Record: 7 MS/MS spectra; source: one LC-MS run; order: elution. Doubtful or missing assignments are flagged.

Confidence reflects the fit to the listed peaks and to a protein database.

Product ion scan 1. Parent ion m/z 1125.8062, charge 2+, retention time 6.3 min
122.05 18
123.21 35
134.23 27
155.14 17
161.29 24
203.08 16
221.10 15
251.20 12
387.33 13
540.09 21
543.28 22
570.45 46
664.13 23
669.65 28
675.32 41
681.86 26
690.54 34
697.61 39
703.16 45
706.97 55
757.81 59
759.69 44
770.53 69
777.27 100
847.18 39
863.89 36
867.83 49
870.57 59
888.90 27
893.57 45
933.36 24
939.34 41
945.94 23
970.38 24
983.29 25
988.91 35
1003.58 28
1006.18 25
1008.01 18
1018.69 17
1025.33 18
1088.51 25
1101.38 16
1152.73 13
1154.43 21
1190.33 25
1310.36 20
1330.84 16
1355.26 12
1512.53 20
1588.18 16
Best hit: unknown

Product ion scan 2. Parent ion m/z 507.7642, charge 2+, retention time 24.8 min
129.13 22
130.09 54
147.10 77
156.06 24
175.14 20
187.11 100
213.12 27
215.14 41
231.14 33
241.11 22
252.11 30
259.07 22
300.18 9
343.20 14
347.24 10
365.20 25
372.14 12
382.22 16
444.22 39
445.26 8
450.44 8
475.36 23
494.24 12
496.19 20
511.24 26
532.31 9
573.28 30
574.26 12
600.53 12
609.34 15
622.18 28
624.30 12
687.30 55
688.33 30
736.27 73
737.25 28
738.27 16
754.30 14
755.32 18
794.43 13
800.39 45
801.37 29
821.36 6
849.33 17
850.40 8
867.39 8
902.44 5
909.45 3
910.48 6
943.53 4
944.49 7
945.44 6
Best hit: DVLNETAPR
Match confidence: secure
Matched intensity: 37%
Peak labels: 175.14 is y1+, 187.11 is a2+, 215.14 is b2+, 300.18 is a3+, 343.20 is y3+, 444.22 is y4+, 445.26 is y4+ M+1, 450.44 is y8++, 573.28 is y5+, 574.26 is y5+ M+1, 687.30 is y6+, 688.33 is y6+ M+1, 800.39 is y7+, 801.37 is y7+ M+1

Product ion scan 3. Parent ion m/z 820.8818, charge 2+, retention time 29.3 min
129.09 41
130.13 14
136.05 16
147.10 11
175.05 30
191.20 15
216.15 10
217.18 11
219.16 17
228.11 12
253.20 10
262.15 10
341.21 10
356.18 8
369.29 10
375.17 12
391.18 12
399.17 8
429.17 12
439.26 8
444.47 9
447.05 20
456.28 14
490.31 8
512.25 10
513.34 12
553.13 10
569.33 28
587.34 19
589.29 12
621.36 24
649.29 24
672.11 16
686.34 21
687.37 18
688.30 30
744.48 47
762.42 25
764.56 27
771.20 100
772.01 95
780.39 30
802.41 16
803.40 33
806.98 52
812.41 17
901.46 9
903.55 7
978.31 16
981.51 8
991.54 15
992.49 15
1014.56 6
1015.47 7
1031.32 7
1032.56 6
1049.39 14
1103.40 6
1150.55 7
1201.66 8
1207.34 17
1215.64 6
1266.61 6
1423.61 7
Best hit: no confident match

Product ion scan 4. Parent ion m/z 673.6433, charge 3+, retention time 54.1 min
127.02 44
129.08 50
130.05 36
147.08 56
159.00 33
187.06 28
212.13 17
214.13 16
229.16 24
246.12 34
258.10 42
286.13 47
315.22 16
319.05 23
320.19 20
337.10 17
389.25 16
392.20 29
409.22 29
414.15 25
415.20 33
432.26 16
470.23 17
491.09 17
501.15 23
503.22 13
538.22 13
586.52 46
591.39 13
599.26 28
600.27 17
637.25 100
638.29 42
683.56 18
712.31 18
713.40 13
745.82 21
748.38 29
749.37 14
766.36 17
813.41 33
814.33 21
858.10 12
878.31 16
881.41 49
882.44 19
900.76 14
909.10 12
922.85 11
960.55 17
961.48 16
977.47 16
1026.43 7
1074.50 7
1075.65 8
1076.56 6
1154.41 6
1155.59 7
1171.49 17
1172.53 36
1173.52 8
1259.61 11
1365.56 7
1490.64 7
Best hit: EKAGDQSTQNSQDSDPRR
Match confidence: outside chance
Peak labels: 258.10 is b2+, 315.22 is b6++, 409.22 is b8++, 501.15 is b5+, 538.22 is y9++, 881.41 is y16++, 922.85 is b17++, 960.55 is y8+, 1074.50 is y9+

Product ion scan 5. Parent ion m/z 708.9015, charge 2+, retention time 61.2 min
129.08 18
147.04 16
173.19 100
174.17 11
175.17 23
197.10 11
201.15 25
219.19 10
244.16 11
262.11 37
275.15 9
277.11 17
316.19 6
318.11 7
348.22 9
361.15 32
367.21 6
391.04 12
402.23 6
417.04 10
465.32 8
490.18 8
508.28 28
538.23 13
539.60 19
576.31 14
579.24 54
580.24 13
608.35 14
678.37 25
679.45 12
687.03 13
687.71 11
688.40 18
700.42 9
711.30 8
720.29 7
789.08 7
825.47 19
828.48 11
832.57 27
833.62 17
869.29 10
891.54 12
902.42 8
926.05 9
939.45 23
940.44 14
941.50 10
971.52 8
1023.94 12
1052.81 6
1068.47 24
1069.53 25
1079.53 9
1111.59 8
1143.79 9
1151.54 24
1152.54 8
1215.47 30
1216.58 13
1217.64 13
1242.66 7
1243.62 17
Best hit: not identified

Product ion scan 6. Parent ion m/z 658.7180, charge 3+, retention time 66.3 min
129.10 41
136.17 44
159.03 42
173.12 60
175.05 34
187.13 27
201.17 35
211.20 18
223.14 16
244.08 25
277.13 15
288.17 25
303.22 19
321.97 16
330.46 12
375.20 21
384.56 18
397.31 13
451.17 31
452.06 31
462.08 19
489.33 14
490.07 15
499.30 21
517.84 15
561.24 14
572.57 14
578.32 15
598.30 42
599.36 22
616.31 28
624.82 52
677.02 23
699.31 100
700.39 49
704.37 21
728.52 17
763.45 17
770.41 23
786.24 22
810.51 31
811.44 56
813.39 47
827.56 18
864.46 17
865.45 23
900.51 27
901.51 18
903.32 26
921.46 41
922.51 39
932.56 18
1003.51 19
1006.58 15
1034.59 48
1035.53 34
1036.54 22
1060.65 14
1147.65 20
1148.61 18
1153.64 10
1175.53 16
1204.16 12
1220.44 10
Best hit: KGPNIVGPTGLIQPIADGVK
Match confidence: uncertain
Alternative assignments: KGPNIVGPTGLLQPIADGVK - uncertain
Peak labels (first sequence): 129.10 is y1-H2O+, 303.22 is y3+, 397.31 is b4+, 489.33 is y5+, 517.84 is b11++, 699.31 is y7+, 700.39 is y7+ M+1, 763.45 is b8+, 827.56 is y8+ or b17-H2O++, 864.46 is b9+, 865.45 is b18++, 921.46 is b10+, 1034.59 is b11+, 1035.53 is b11+ M+1, 1147.65 is b12+, 1148.61 is b12+ M+1

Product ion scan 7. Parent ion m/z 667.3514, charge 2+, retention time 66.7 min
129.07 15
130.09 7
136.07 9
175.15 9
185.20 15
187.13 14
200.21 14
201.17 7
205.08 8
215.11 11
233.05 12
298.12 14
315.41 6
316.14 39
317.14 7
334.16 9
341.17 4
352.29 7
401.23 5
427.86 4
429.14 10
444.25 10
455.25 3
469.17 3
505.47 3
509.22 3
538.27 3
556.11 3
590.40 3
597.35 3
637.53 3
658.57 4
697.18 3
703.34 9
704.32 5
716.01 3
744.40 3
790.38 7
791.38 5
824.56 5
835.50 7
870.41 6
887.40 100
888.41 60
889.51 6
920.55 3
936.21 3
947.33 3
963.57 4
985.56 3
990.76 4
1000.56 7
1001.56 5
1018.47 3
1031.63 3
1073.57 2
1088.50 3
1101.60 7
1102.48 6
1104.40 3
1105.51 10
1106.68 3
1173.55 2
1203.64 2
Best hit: MTTLPSPNLFGR
Match confidence: probable
Matched intensity: 57%
Peak labels: 175.15 is y1+, 205.08 is a2+, 215.11 is b2-H2O+ or y2-NH3+, 233.05 is b2+, 316.14 is b3-H2O+, 334.16 is b3+, 352.29 is y6++, 429.14 is b4-H2O+, 444.25 is y8++, 703.34 is y6+, 704.32 is y6+ M+1, 790.38 is y7+, 870.41 is y8-NH3+, 887.40 is y8+, 888.41 is y8+ M+1, 1000.56 is y9+, 1001.56 is y9+ M+1, 1101.60 is y10+

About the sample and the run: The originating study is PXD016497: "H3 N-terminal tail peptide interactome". The sample originates from Xenopus laevis. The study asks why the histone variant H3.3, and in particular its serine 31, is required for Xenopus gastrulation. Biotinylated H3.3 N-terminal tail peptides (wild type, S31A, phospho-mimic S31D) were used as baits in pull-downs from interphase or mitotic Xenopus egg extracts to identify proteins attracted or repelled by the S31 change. Experimental condition: material: egg extract; extract: biotinylated H3.3 N-terminal tail peptide pull-down, streptavidin beads. Protease for the digest: trypsin. Setup: Orbitrap Fusion, HCD. Fragment m/z values are accurate only to about 0.5.